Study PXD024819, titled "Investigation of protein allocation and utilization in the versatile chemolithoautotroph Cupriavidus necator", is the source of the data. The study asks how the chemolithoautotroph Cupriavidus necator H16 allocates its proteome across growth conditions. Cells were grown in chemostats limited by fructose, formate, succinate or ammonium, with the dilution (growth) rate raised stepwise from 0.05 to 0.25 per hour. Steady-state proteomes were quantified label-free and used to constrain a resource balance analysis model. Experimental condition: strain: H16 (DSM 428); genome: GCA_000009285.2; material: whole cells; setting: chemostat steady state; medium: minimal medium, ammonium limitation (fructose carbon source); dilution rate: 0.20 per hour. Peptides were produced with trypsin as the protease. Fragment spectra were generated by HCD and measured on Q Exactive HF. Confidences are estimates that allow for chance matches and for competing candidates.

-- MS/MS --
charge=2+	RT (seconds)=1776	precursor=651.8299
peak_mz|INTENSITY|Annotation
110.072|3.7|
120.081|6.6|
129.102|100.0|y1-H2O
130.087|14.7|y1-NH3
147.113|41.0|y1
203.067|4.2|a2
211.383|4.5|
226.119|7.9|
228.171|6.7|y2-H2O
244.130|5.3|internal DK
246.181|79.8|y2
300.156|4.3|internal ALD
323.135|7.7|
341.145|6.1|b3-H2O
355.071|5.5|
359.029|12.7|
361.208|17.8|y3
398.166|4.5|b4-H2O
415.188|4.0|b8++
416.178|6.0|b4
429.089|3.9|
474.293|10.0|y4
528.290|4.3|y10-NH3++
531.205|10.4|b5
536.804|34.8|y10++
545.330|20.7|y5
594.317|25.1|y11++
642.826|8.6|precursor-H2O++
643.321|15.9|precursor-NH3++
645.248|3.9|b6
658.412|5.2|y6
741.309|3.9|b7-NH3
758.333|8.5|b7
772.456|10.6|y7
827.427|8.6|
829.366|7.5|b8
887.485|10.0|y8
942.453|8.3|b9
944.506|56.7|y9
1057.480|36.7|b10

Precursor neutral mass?
M = (m/z − 1.00728) × 2 = 1301.645 Da.

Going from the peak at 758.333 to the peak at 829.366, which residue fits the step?
gap=71.033; residue=alanine (A); residue mass=71.037

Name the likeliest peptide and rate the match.
DDKGN[+0.9840]NIALDVK, probability 0.99

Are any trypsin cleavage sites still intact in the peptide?
1: after K3.

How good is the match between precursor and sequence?
Referenced to the computed m/z of 651.8304, the error is -0.8 ppm.

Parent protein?
Co-chaperonin GroES (groES, Q0KDR8), residues 49 to 60.